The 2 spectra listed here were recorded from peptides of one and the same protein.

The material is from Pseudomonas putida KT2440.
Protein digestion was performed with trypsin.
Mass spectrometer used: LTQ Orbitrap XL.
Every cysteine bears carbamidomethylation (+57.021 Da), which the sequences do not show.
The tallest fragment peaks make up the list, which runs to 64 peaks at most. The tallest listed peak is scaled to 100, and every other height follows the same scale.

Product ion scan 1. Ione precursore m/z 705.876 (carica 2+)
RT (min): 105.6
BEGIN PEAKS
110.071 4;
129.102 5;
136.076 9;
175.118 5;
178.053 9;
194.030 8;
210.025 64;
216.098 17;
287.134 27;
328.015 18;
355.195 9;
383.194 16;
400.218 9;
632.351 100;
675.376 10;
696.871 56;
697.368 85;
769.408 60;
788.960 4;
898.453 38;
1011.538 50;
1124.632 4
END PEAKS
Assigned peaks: 110.071 is imm H, 175.118 is y1, 216.098 is b2, 287.134 is b3, 383.194 is b4-NH3, 400.218 is b4, 632.351 is y5, 696.871 is parent-H2O^2, 697.368 is parent-NH3^2, 769.408 is y6, 898.453 is y7, 1011.538 is y8
Top hit: QSAILEHPVFNR (confidence 99%)

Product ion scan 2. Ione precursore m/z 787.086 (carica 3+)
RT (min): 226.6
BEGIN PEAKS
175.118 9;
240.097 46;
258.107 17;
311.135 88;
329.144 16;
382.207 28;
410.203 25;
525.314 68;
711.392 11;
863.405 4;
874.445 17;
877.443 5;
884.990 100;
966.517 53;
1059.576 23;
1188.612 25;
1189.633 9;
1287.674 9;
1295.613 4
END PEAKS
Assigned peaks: 175.118 is y1, 240.097 is b2-H2O, 258.107 is b2, 311.135 is b3-H2O, 329.144 is b3, 410.203 is b4-H2O, 525.314 is y5, 711.392 is y6, 874.445 is y7, 884.990 is y16^2, 1059.576 is y9, 1188.612 is y10, 1287.674 is y11
Top hit: EQAVYPLASLVEGKYWPPVGR (confidence 99%)

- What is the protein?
  Glycine dehydrogenase (decarboxylating) 1 (gcvP1, Q88P65).

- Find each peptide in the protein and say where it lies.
  QSAILEHPVFNR (465-476), EQAVYPLASLVEGKYWPPVGR (908-928).

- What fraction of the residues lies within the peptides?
  33 of 951 residues, which is 3%.